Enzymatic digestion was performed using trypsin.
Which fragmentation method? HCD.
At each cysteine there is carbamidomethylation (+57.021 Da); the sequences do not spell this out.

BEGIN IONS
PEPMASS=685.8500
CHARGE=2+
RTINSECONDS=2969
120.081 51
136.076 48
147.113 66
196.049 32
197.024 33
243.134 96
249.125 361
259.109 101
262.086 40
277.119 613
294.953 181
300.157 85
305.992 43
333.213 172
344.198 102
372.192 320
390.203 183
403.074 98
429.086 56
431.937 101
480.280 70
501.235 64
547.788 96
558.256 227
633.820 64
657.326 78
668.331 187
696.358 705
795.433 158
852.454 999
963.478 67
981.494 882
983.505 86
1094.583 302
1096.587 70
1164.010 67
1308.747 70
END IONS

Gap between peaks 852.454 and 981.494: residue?
Here the gap is 129.040, a match for glutamate (E) with its residue mass of 129.043.

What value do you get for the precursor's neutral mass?
That works out to 1369.685 Da: (m/z − 1.00728) × 2.

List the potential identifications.
EFIEGVSQ[+0.9840]FSVK
Assignment confidence: probable

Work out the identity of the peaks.
120.081  imm. F
147.113  y1
243.134  int. IE
249.125  a2
259.109  b2-18
277.119  b2
300.157  int. IEG
333.213  y3
372.192  b3-18
390.203  b3
480.280  y4
501.235  b4-18
547.788  y10(2+)
558.256  b5-18
657.326  b6-18
696.358  y6
795.433  y7
852.454  y8
963.478  y9-18
981.494  y9
1094.583  y10

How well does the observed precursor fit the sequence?
m/z calculated: 685.8456. Resulting error: +6.5 ppm.

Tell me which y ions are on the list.
y1, y3, y4, y6, y7, y8, y9 and y10.